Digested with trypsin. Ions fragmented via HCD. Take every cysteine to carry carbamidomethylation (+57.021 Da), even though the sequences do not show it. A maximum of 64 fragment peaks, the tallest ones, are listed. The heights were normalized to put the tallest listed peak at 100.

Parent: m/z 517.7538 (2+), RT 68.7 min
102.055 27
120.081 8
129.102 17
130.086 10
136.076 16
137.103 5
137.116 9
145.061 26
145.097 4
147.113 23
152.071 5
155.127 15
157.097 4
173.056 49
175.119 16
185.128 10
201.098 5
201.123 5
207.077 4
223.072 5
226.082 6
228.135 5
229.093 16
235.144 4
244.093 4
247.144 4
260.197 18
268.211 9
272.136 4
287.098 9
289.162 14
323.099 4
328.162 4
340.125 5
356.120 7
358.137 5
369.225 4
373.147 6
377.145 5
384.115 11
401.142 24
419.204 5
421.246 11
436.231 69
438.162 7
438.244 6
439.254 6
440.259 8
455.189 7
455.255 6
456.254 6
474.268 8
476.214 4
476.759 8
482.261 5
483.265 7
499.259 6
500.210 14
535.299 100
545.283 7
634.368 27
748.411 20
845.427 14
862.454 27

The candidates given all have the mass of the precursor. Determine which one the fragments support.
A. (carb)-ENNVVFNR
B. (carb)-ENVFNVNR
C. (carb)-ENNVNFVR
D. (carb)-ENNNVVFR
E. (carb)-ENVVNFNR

The peptide is (carb)-ENNVVFNR (A). b and y ions with a match: 11 for A, 6 for B, 9 for C, 7 for D and 7 for E.

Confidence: 0.99
Identified fragments:
y1: 175.119
y2: 289.162
y3: 436.231
y4: 535.299
y5: 634.368
y6: 748.411
y7: 862.454
b1: 173.056
b2: 287.098
b3: 401.142
b4: 500.210
y2-NH3: 272.136
y3-NH3: 419.204
y7-NH3: 845.427
b3-NH3: 384.115
a1: 145.061
a3: 373.147
internal-NN-CO: 201.098
internal-NN: 229.093
internal-VF: 247.144
internal-NNV: 328.162
immonium E: 102.055
immonium F: 120.081